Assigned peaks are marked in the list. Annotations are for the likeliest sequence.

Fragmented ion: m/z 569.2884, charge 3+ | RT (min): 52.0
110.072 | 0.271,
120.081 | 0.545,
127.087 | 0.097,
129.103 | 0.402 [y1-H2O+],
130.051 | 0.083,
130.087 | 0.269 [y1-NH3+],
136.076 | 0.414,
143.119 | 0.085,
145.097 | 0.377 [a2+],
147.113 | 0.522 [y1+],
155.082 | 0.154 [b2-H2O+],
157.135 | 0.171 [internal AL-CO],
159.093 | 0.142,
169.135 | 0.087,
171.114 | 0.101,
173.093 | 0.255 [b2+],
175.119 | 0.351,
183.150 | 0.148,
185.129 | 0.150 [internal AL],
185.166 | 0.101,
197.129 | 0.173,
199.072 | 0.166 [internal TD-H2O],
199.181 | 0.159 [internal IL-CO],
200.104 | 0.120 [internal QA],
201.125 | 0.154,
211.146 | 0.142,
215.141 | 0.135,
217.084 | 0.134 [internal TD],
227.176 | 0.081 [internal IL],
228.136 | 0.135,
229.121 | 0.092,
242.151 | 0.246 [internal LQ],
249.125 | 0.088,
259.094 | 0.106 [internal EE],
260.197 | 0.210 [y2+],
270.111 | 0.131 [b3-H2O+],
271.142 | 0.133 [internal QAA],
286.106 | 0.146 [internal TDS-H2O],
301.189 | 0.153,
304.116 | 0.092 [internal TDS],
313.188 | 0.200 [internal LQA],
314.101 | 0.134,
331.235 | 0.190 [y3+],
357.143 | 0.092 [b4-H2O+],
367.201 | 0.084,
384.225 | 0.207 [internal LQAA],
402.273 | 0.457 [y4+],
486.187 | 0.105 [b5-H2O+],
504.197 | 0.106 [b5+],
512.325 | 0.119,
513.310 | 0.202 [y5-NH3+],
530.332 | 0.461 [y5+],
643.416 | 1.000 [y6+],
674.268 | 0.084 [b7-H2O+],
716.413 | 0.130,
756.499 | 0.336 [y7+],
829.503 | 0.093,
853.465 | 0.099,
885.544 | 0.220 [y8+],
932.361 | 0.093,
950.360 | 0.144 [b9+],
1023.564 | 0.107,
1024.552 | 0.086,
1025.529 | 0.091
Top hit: ATDSESTEEILQAALK
Conf.: 99%
Modifications: none
Explained intensity: 63%
Bond coverage: 10 of 15
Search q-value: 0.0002
Precursor neutral mass: 1704.843 Da

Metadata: Sample from Triticum aestivum. Protoplasts harvested 16 h after transfection, lysed, immunoprecipitated on beads, glycine elution; SDS lysis, overnight trypsin digestion, C18 desalting; nanoLC (Easy nLC) Q Exactive LC-MS/MS, data-dependent acquisition. The sample: material: protoplasts; genotype: transient expression of TaSGT1-GFP; treatment: bait TaSGT1-GFP; time: 16 h after transfection; extract: immunoprecipitation eluate. Peptides were produced with trypsin as the protease. Method used for fragmentation: HCD.